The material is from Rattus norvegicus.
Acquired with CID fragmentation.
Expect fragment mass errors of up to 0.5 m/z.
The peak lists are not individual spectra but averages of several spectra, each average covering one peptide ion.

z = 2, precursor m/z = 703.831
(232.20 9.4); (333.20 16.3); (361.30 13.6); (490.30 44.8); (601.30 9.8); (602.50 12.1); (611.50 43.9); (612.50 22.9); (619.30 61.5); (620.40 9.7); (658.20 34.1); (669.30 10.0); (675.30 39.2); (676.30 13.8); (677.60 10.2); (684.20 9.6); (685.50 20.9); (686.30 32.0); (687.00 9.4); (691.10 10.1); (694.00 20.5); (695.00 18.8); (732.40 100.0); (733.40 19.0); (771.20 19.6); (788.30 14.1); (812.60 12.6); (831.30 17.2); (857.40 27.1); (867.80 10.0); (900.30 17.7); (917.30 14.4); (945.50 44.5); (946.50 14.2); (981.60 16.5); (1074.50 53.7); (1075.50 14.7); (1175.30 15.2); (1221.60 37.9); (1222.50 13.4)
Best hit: NAFENVLEEEGR 99%
Modified residues: none
Chemical formula: C59H91N17O23
Explained intensity: 65%
Cleavages seen: 9 of 11
Organism: Rattus norvegicus
Peak labels:
232.20  y(2)
361.30  y(3)
490.30  y(4)
619.30  y(5)
732.40  y(6)
831.30  y(7)
945.50  y(8)
1074.50  y(9)
1221.60  y(10)
611.50  y(10)^2
333.20  b(3)
675.30  b(6)
788.30  b(7)
601.30  y(5)-H2O
602.50  y(10)-H2O^2
620.40  y(5) M+1
676.30  b(6) M+1
733.40  y(6) M+1
946.50  y(8) M+1
1075.50  y(9) M+1
1222.50  y(10) M+1